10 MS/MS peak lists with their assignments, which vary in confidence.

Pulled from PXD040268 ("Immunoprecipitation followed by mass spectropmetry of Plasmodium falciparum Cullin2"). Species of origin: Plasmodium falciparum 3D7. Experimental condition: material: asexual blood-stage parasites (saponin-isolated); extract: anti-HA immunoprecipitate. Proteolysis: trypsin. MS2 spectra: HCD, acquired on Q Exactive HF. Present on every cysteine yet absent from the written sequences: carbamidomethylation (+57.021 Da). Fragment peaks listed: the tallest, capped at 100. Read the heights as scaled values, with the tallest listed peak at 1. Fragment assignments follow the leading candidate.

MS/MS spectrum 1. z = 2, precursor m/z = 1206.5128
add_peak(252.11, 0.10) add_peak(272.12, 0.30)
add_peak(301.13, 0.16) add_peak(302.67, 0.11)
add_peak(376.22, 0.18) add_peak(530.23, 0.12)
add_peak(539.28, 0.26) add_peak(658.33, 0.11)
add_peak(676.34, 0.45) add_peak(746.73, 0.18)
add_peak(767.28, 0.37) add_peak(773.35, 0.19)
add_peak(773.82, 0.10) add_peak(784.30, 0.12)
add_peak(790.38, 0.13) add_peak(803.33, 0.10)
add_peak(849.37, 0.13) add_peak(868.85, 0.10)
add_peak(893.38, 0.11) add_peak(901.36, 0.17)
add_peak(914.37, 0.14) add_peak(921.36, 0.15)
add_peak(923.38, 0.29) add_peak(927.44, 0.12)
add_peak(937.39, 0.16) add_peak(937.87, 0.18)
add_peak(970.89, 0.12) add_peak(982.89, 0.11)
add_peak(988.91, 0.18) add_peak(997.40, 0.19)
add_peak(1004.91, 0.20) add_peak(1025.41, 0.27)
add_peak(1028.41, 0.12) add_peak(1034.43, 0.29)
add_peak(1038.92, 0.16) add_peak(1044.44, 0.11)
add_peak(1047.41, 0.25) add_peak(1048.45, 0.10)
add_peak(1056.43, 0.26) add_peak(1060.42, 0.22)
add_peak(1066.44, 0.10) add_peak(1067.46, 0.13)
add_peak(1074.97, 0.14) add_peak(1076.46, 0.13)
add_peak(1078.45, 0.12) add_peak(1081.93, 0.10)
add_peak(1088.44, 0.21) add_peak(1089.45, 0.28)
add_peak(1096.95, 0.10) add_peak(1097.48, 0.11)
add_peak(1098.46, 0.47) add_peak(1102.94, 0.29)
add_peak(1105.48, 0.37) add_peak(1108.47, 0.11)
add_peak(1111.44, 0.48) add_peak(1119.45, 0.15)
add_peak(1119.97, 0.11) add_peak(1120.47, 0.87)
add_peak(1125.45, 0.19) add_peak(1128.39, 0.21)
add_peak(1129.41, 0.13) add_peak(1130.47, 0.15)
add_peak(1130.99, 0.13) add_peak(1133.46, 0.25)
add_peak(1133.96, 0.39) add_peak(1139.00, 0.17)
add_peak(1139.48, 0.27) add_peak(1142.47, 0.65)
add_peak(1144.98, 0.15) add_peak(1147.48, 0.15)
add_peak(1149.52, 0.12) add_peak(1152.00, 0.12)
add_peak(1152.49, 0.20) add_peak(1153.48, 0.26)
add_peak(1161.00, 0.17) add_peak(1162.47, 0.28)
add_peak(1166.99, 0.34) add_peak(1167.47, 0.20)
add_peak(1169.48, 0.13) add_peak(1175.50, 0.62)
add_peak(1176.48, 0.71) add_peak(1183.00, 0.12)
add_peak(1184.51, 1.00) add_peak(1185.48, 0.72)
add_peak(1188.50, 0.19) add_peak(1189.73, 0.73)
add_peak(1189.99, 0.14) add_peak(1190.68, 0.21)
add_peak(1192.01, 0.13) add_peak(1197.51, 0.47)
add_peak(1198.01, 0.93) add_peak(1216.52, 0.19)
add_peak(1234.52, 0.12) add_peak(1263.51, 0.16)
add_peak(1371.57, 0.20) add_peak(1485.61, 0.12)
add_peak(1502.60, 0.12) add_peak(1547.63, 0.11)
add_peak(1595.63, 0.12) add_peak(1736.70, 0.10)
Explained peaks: none
Assignment: not identified

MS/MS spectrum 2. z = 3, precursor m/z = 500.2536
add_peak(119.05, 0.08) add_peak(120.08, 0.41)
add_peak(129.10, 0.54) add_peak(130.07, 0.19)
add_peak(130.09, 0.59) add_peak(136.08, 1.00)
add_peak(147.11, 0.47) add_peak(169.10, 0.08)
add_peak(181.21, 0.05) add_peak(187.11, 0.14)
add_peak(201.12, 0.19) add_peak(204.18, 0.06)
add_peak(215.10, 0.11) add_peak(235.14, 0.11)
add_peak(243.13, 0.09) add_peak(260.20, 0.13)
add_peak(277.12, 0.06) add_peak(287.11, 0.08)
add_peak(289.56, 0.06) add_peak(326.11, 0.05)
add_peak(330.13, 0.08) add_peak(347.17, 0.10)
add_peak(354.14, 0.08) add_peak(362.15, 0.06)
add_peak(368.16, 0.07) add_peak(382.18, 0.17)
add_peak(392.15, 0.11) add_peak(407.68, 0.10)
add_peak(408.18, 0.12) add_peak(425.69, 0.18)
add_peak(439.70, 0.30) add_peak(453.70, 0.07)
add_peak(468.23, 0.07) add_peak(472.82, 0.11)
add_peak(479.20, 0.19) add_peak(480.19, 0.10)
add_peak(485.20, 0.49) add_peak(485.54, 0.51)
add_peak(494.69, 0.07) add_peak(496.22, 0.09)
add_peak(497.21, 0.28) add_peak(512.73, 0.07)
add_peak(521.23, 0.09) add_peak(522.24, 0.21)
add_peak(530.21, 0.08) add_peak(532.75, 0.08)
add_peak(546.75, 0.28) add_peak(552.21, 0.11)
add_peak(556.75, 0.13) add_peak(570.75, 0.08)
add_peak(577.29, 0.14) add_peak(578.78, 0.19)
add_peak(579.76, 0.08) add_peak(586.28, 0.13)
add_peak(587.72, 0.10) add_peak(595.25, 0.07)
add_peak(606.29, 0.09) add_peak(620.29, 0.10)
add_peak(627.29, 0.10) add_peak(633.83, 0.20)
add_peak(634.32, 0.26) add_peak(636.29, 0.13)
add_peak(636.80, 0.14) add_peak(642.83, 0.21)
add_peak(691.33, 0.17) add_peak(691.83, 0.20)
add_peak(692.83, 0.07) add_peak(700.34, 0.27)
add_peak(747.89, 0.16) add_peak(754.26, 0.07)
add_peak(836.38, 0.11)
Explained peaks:
- 147.11: y1 +K
- 260.20: y2 +L
- 586.28: y9^2
- 642.83: y10^2 +L
- 700.34: y11^2 +D
- 215.10: b2 +VD
- 129.10: y1-H2O
- 130.09: y1-NH3
- 521.23: y8-NH3^2
- 577.29: y9-H2O^2
- 633.83: y10-H2O^2
- 691.33: y11-H2O^2
- 691.83: y11-NH3^2
- 187.11: a2
- 120.08: imm F
- 634.32: y10-H2O^2 13C
Assignment: VDLLNQEIEFLK and a calcium ion in place of two protons (+37.947 Da), position not fixed by the fragments
Chance of being right: 0.40

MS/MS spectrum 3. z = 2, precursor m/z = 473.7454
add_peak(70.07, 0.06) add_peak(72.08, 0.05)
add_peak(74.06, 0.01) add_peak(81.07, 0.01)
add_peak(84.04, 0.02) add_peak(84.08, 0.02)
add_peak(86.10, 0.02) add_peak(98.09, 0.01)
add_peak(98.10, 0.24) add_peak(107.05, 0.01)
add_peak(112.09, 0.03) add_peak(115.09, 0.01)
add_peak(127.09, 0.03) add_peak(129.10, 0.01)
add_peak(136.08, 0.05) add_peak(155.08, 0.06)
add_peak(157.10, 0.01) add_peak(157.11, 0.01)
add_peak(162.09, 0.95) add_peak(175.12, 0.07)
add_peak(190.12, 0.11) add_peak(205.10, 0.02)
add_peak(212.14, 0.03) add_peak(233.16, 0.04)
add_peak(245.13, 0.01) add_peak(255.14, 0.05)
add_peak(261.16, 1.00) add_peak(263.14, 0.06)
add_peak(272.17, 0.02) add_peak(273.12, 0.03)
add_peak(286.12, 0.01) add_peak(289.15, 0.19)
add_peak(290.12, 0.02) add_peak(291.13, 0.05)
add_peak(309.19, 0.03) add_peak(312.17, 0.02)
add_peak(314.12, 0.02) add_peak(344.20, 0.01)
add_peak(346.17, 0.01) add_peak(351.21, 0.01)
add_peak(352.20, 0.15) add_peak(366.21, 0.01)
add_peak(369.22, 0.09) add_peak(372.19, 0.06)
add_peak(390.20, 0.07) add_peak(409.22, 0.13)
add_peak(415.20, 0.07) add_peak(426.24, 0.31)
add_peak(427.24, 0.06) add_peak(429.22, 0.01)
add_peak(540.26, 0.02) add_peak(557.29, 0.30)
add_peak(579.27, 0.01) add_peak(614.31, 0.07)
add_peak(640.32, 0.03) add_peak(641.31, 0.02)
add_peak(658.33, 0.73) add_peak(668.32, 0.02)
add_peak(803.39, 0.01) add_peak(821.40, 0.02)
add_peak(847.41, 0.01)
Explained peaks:
- 175.12: y1 +R
- 272.17: y2 +P
- 369.22: y3 +P
- 426.24: y4 +G
- 557.29: y5 +M
- 658.33: y6 +T
- 821.40: y7 +Y
- 289.15: b2 +[+26.0157]-VY
- 390.20: b3 +T
- 157.11: y1-H2O
- 255.14: y2-NH3
- 351.21: y3-H2O
- 352.20: y3-NH3
- 409.22: y4-NH3
- 540.26: y5-NH3
- 640.32: y6-H2O
- 641.31: y6-NH3
- 803.39: y7-H2O
- 372.19: b3-H2O
- 98.10: a1
- 261.16: a2
- 127.09: internal GP-CO
- 155.08: internal GP
- 286.12: internal MGP
- 290.12: internal TMG
- 70.07: imm P
- 72.08: imm V
- 74.06: imm T
- 112.09: imm R-NH3
- 136.08: imm Y
Assignment: [+26.0157]-VYTMGPPR
Chance of being right: 0.85
Calculated mass: 945.4742 Da
Precursor error: +2.1 ppm
Matched intensity: 68%
Bond coverage: 7 of 7
Order taken from the database: none

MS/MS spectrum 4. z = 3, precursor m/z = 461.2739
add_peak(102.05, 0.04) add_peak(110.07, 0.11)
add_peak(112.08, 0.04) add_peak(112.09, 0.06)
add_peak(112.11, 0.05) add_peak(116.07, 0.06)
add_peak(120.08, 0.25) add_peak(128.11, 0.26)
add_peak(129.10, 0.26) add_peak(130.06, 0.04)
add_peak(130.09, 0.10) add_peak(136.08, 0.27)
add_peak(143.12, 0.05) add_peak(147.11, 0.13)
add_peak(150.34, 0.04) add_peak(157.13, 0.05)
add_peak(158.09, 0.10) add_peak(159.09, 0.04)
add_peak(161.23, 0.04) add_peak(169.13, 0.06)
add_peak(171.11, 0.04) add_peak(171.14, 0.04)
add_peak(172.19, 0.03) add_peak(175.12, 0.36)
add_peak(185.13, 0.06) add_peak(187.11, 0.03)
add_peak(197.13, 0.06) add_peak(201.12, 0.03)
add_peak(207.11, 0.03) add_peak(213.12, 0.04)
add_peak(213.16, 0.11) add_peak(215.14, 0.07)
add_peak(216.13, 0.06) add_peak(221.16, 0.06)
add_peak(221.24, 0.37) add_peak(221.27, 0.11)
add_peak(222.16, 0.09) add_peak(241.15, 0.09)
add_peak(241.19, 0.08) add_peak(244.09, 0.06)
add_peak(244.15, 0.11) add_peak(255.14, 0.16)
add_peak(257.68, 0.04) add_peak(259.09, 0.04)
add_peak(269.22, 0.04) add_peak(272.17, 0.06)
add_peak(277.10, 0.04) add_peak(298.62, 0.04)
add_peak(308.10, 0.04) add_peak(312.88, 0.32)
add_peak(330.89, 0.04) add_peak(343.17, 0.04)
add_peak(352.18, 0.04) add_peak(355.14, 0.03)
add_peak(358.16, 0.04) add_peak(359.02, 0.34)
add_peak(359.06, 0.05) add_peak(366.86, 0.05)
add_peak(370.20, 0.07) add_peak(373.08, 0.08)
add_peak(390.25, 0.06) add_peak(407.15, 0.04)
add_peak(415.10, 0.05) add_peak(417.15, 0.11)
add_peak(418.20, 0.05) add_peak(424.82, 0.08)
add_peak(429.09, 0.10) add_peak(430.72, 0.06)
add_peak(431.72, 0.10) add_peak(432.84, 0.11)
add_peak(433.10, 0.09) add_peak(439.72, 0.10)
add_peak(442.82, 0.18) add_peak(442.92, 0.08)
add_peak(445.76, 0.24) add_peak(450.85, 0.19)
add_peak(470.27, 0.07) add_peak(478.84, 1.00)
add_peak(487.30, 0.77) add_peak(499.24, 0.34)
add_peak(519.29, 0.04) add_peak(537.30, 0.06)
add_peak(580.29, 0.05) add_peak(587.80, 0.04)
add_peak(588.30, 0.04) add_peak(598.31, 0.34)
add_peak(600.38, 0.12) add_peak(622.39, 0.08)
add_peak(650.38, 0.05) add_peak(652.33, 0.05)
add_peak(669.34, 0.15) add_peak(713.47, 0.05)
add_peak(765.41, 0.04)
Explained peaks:
- 175.12: y1 +R
- 390.25: y3 +SK
- 487.30: y4 +P
- 244.15: y4^2
- 600.38: y5 +I
- 713.47: y6 +I
- 241.15: b2 +[+26.0157]-IT
- 370.20: b3 +E
- 499.24: b4 +E
- 598.31: b5 +V
- 669.34: b6 +A
- 158.09: y1-NH3
- 470.27: y4-NH3
- 352.18: b3-H2O
- 112.11: a1
- 213.16: a2
- 358.16: internal EEV
- 102.05: imm E
- 112.09: imm R-NH3
Assignment: [+26.0157]-ITEEVAIIPSKR
Chance of being right: 0.85
Calculated mass: 1380.7977 Da
Precursor error: +1.6 ppm
Matched intensity: 28%
Bond coverage: 9 of 11
Protein's organism: Plasmodium falciparum
Order taken from the database: I1-T2, S10-K11

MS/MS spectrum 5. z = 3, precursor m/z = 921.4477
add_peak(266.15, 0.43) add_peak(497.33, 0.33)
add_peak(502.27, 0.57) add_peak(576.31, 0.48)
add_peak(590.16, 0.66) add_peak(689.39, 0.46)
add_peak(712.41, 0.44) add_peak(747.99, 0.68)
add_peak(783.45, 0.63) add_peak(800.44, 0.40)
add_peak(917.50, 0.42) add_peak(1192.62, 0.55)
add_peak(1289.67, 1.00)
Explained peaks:
- 576.31: y5
- 689.39: y6 +L
- 917.50: y8 +VT[+27.9949]
- 1192.62: y11 +SST
- 1289.67: y12 +P
- 502.27: b5
- 712.41: b7 +PL
- 783.45: b8 +A
- 800.44: y7-H2O
Assignment: APSVFPLAPCCGDTPSSTVT[+27.9949]LGCLVK
Chance of being right: 0.30

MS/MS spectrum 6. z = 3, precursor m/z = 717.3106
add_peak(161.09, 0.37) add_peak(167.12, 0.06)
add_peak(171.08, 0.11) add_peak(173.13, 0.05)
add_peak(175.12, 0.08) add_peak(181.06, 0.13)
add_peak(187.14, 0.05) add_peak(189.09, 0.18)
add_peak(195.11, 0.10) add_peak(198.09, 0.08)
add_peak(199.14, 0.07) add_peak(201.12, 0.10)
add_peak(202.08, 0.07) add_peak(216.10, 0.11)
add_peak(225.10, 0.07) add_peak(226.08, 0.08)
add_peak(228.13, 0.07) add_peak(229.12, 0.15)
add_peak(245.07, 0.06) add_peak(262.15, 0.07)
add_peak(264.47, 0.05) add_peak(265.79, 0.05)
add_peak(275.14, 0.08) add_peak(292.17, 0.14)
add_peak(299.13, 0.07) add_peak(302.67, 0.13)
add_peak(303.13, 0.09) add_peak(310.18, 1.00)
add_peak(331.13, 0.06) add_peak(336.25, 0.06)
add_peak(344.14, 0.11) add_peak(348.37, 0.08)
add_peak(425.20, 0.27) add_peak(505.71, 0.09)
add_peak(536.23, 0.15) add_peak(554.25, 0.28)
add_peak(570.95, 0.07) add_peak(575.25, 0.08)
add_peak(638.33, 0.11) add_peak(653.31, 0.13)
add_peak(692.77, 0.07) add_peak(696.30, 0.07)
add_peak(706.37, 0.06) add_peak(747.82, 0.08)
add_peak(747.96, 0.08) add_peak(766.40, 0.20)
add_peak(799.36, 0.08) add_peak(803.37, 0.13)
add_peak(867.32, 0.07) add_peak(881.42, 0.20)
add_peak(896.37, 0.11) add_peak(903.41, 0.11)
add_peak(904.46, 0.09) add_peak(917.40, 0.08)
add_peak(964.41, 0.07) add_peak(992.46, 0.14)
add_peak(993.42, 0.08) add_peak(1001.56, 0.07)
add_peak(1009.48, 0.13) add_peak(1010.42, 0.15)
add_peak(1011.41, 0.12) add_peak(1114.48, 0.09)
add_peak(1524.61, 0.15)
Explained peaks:
- 310.18: y2 +YK
- 425.20: y3 +D
- 554.25: y4 +E
- 653.31: y5 +V
- 766.40: y6 +L
- 881.42: y7 +D
- 1009.48: y8 +Q
- 917.40: y15^2
- 189.09: b2 +TS
- 896.37: b8
- 1010.42: b9 +N
- 292.17: y2-H2O
- 536.23: y4-H2O
- 992.46: y8-NH3
- 171.08: b2-H2O
- 299.13: b3-H2O
- 161.09: a2
- 198.09: internal SQ-H2O
- 201.12: internal DL-CO
- 202.08: internal NS
- 216.10: internal SQ
- 228.13: internal LN
- 229.12: internal DL
- 245.07: internal ED
- 344.14: internal VED
Assignment: TSQNSELNNMQDLVEDYK and a sodium ion in place of a proton (+21.982 Da), position not fixed by the fragments
Chance of being right: 0.90
Protein's organism: Homo sapiens

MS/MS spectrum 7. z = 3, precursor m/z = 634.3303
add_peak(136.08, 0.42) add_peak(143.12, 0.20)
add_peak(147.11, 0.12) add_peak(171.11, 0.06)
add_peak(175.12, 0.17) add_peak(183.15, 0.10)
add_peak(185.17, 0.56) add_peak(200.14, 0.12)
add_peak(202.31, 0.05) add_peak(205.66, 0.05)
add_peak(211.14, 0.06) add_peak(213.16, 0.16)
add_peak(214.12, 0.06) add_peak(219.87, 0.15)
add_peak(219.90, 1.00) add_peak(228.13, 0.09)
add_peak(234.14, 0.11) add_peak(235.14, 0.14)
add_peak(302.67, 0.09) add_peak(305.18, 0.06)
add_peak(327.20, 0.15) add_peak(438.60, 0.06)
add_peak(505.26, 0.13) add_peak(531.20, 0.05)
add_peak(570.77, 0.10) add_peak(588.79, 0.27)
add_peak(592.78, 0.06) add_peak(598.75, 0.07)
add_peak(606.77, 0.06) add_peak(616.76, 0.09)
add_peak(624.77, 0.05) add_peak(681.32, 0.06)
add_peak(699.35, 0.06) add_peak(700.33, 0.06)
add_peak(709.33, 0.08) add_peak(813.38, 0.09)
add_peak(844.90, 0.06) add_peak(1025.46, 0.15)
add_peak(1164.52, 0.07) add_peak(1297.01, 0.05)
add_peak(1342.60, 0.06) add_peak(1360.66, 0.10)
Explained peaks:
- 147.11: y1 +K
- 234.14: y2 +S
- 305.18: y3 +A
- 505.26: y5 +AE
- 1164.52: y10
- 1360.66: y12 +PV
- 213.16: b2 +IV
- 327.20: b3 +N
- 185.17: a2
Assignment: IVNITPVNEEHKAEASK plus a sodium ion in place of a proton (+21.982 Da), site not determined
Chance of being right: 0.90
Protein's organism: Plasmodium falciparum

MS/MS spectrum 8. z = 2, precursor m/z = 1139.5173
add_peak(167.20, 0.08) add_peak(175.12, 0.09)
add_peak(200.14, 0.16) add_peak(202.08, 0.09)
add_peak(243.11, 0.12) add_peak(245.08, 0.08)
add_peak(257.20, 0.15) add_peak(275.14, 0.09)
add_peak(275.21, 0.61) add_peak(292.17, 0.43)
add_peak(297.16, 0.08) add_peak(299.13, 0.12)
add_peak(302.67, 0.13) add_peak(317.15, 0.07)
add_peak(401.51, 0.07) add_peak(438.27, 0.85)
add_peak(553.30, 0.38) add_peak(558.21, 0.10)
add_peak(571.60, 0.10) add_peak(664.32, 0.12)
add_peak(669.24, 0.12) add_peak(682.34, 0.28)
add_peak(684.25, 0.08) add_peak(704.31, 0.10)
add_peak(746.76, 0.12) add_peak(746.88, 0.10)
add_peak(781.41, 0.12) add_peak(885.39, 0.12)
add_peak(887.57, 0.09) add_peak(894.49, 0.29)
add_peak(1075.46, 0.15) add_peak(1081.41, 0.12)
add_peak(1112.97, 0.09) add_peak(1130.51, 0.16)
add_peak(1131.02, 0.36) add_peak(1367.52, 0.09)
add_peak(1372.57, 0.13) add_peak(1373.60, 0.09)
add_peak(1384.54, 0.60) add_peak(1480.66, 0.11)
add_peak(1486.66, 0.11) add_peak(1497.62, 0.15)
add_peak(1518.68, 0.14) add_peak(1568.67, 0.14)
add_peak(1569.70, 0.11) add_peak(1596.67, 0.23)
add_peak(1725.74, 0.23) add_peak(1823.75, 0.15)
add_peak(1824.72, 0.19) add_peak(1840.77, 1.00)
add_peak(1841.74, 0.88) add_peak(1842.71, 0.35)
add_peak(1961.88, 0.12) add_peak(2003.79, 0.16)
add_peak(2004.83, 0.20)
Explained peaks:
- 275.21: y2 +KK
- 438.27: y3 +Y
- 553.30: y4 +D
- 682.34: y5 +E
- 781.41: y6 +V
- 894.49: y7 +L
- 1518.68: y12
- 1961.88: y16
- 317.15: b3 +TSQ
- 1384.54: b12
- 1497.62: b13 +L
- 1596.67: b14 +V
- 1725.74: b15 +E
- 1840.77: b16 +D
- 2003.79: b17 +Y
- 257.20: y2-H2O
- 664.32: y5-H2O
- 299.13: b3-H2O
- 1367.52: b12-NH3
- 1823.75: b16-NH3
- 1130.51: precursor-H2O^2
- 1131.02: precursor-NH3^2
- 202.08: internal NS
- 243.11: internal QN
- 245.08: internal ED
- 292.17: internal YK
Assignment: TSQNSELNNMQDLVEDYKK with a sodium ion in place of a proton (+21.982 Da); the site is not settled
Chance of being right: 0.40

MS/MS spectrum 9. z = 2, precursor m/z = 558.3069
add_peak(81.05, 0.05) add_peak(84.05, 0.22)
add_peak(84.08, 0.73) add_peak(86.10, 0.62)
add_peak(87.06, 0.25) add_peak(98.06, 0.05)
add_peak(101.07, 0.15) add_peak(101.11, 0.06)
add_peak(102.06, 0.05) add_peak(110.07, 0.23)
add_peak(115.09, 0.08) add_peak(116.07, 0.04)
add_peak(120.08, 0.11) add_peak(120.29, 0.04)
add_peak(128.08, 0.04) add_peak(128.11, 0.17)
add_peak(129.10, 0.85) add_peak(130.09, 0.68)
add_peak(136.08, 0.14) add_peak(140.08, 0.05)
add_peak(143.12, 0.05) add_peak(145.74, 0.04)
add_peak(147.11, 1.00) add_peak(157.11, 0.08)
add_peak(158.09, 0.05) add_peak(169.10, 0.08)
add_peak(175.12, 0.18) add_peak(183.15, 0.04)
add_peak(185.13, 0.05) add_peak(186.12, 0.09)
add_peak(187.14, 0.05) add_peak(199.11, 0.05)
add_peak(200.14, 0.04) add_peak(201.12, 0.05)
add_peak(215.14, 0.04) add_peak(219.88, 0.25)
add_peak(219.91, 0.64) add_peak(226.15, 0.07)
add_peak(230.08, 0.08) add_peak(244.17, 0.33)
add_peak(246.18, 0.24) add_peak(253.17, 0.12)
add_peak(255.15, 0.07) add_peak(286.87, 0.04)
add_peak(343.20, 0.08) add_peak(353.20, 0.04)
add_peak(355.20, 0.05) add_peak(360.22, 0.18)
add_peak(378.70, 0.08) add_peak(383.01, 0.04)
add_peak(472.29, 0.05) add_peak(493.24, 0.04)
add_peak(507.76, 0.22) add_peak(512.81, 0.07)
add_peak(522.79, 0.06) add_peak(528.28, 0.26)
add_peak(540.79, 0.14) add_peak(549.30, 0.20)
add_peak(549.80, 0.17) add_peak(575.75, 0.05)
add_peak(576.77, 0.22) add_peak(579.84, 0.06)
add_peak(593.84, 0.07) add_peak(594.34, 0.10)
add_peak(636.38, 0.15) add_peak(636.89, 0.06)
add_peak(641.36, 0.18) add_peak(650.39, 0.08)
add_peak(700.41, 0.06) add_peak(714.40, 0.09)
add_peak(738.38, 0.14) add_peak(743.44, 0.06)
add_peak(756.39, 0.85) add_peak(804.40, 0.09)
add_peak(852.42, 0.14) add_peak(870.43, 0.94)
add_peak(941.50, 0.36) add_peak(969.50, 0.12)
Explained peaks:
- 147.11: y1 +K
- 246.18: y2 +V
- 360.22: y3 +N
- 528.28: b4
- 641.36: b5 +I
- 756.39: b6 +D
- 378.70: b6^2
- 870.43: b7 +N
- 969.50: b8 +V
- 129.10: y1-H2O
- 130.09: y1-NH3
- 343.20: y3-NH3
- 738.38: b6-H2O
- 852.42: b7-H2O
- 128.11: a1
- 941.50: a8
- 549.30: precursor-H2O^2
- 549.80: precursor-NH3^2
- 230.08: internal DN
- 84.05: imm E-H2O
- 84.08: imm K-NH3
- 86.10: imm L/I
- 87.06: imm N
- 101.11: imm K
- 102.06: imm E
Assignment: [+42.0106]-LRSEIDNVK
Chance of being right: 0.55

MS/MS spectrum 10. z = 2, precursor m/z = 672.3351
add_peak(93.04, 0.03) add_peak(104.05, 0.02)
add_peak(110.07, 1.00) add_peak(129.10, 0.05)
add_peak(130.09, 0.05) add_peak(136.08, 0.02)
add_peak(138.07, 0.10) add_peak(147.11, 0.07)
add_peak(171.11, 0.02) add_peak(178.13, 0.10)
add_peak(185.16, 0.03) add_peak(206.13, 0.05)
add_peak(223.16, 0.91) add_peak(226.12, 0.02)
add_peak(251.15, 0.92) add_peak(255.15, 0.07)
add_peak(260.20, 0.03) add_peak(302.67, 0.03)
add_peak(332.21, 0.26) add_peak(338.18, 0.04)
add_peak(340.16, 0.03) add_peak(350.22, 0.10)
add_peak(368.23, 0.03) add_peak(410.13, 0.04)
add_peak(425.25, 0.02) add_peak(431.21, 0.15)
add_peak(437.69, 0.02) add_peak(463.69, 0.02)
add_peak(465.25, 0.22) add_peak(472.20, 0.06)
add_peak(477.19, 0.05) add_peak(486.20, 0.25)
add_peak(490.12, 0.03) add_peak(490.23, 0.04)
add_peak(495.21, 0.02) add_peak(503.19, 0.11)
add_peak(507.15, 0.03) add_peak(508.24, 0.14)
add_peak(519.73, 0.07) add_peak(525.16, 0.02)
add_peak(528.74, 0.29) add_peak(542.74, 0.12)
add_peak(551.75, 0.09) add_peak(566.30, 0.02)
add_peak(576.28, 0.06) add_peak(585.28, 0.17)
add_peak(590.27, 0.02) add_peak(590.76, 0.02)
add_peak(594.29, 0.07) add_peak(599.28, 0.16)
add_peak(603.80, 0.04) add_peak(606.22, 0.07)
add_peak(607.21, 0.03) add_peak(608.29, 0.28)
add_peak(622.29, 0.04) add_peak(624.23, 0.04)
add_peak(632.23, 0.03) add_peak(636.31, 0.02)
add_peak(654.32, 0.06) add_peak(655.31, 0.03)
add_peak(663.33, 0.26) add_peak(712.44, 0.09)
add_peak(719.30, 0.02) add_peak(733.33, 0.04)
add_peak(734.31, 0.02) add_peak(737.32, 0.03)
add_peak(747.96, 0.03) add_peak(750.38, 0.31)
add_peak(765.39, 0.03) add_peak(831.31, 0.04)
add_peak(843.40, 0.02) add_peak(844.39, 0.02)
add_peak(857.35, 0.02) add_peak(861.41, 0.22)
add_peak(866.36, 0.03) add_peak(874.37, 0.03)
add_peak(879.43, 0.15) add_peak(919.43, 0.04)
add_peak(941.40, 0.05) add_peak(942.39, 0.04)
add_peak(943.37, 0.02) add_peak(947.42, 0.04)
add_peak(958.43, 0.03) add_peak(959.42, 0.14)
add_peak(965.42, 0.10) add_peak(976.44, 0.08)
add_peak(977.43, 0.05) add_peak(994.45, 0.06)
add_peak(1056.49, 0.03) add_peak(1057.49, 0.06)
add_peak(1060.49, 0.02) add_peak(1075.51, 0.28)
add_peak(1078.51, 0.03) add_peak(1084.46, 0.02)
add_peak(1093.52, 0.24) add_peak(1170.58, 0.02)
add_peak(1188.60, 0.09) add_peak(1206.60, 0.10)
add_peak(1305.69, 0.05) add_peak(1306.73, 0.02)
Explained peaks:
- 147.11: y1 +K
- 260.20: y2 +I
- 712.44: y6
- 879.43: y7 +E[+37.9469]
- 994.45: y8 +D
- 1093.52: y9 +V
- 1206.60: y10 +L
- 603.80: y10^2
- 251.15: b2 +HL
- 350.22: b3 +V
- 465.25: b4 +D
- 632.23: b5 +E[+37.9469]
- 857.35: b7 +PQ
- 486.20: b8^2 +N
- 1084.46: b9 +L
- 542.74: b9^2
- 599.28: b10^2 +I
- 129.10: y1-H2O
- 130.09: y1-NH3
- 861.41: y7-H2O
- 431.21: y7-H2O^2
- 976.44: y8-H2O
- 977.43: y8-NH3
- 1075.51: y9-H2O
- 1188.60: y10-H2O
- 332.21: b3-H2O
- 477.19: b8-H2O^2
- 590.27: b10-H2O^2
- 590.76: b10-NH3^2
- 223.16: a2
- 663.33: precursor-H2O^2
- 226.12: internal PQ
- 340.16: internal PQN
- 507.15: internal E[+37.9469]PQN
- 110.07: imm H
Assignment: HLVDEPQNLIK, carrying a calcium ion in place of two protons (+37.947 Da) at an undetermined site
Chance of being right: 0.90
Protein's organism: Bos taurus